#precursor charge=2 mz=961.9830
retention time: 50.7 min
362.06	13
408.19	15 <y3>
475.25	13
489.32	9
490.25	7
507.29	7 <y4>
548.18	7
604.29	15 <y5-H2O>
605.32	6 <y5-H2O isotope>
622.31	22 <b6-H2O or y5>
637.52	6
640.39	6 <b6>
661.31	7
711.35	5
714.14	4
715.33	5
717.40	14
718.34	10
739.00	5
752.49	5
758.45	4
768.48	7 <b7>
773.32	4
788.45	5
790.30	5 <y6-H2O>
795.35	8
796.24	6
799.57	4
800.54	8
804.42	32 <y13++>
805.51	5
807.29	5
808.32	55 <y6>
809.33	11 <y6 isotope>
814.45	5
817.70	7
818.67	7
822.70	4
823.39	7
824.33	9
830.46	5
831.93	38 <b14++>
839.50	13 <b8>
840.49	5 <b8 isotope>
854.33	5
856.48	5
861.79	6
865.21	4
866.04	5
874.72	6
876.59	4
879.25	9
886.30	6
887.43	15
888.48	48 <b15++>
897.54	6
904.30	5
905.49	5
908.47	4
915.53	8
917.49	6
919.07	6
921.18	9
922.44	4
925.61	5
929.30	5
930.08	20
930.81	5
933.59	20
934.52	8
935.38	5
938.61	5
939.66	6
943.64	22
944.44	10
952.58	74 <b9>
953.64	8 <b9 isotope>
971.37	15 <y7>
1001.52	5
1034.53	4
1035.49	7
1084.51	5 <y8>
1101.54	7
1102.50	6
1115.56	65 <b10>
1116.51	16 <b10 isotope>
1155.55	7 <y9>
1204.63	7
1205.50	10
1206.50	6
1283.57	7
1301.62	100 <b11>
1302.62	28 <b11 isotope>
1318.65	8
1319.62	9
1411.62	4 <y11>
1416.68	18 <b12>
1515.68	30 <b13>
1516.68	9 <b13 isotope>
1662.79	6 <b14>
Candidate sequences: {"SLDPVQKALYWDVM(+15.99)LE": 0.99}
PTMs: oxidation on M14; Molecular formula: C88H135N19O27S; Calculated monoisotopic mass: 1921.9496 Da; Error: +1.0 ppm; Intensity explained: 57%; Cleavages seen: 12 of 15; Neutral mass: 1921.951 Da; Termini: one end was not made by the enzyme; Residues whose order the peaks leave open: S1-D3, P4-V5

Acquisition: The sample: run type: standard; material: synthetic tryptic peptide pool. The fragmentation method was CID, and the measurements were made on Orbitrap Fusion ETD. Expect fragment mass errors of up to 0.5 m/z. No biological sample was used; the peptides were synthesised.